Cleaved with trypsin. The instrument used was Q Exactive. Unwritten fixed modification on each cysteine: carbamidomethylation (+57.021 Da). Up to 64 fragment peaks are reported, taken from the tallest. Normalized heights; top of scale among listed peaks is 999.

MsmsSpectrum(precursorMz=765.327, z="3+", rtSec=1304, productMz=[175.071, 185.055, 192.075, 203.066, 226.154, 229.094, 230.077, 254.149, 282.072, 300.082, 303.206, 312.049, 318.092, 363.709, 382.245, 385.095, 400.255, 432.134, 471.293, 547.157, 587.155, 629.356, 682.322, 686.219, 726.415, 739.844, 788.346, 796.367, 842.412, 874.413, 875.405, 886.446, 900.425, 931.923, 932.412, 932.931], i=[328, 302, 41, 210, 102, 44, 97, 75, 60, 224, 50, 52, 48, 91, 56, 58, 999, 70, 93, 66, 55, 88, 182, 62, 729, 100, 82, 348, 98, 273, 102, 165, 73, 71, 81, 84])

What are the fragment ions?
- y3 +GVK, 303.206
- y4 +P, 400.255
- y5 +A, 471.293
- y7 +GT, 629.356
- y8 +P, 726.415
- y8^2, 363.709
- y9 +C, 886.446
- y13^2, 682.322
- y15^2 +NN, 796.367
- y17^2 +GV, 874.413
- y18^2 +D, 931.923
- b2 +DS, 203.066
- b3 +D, 318.092
- b4 +N, 432.134
- b5 +D, 547.157
- y4-18, 382.245
- y17-64^2, 842.412
- b2-18, 185.055
- b3-18, 300.082
- b6-17, 587.155
- b7-17, 686.219
- a2, 175.071
- internal NN, 229.094
- internal DN, 230.077
- internal PGV, 254.149

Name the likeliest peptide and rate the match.
DSDNDGVNNSM(ox)DKCPGTAPGVK (confident)

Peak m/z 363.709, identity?
m/z 363.709 = y8^2; the last 8 residues (PGTAPGVK), charge 2+.